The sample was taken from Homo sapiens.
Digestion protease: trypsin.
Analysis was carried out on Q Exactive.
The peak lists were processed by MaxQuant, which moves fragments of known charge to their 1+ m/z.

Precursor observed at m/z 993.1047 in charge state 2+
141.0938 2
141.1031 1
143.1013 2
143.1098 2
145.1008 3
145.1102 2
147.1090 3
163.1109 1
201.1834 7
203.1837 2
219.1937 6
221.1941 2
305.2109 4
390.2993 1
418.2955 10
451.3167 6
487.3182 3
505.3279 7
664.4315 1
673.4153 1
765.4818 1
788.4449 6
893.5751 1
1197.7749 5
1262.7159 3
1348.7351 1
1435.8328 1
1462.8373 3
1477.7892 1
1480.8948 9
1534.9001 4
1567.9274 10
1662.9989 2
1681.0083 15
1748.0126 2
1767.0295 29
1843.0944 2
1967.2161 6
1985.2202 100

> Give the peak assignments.
mz,ion
305.2109,tag ion
390.2993,a1+
418.2955,b1+
451.3167,y1+
487.3182,b2-H2O+
505.3279,b2+
664.4315,y3+
673.4153,b4+
765.4818,y4+
788.4449,b5+
1197.7749,y5+
1435.8328,b8+
1480.8948,y8+
1534.9001,b9+
1567.9274,y9+
1985.2202,p+

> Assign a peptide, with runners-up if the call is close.
#1 [iTRAQ8plex]-LSPADK[iTRAQ8plex]TNVK[iTRAQ8plex] [very strong, 99%]

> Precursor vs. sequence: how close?
A theoretical m/z of 993.1115 puts the error at -6.9 ppm.